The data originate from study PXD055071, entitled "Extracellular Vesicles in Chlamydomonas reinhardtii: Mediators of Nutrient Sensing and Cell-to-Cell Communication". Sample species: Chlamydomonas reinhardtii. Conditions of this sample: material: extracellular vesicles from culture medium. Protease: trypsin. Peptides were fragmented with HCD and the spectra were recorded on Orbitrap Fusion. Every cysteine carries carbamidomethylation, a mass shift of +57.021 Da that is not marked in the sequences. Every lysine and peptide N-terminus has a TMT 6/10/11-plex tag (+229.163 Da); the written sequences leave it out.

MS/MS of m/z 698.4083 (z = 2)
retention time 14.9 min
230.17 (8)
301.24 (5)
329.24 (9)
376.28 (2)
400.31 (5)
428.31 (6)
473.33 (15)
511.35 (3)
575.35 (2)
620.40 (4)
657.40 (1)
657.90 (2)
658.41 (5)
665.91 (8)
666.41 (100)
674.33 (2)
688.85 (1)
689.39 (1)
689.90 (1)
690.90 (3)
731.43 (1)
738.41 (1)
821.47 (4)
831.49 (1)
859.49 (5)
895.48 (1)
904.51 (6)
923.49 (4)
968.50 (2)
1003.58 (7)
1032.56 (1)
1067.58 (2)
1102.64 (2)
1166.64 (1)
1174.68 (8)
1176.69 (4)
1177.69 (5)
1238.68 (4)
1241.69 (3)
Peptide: VVM(ox)YGQPK
Chance of being right: 99%
Precursor mass error: +1.6 ppm | Cleavages seen: 6 of 7 | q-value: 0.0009 | Protein's organism: Chlamydomonas reinhardtii | Order taken from the database: G5-Q6
Explained peaks: 666.41 -> parent-CH4SO(2+) | 473.33 -> y2 | 329.24 -> b1 | 230.17 -> cleaved tag | 1003.58 -> y7-CH4SO | 904.51 -> y6-CH4SO | 428.31 -> b2 | 859.49 -> b6-CH4SO | 301.24 -> a1 | 400.31 -> a2 | 658.41 -> y4 | 923.49 -> b6 | 821.47 -> y5 | 511.35 -> b3-CH4SO | 1067.58 -> y7 | 968.50 -> y6 | 575.35 -> b3 | 376.28 -> y1 | 689.90 -> parent-NH3(2+) | 731.43 -> b5-CH4SO | 738.41 -> b4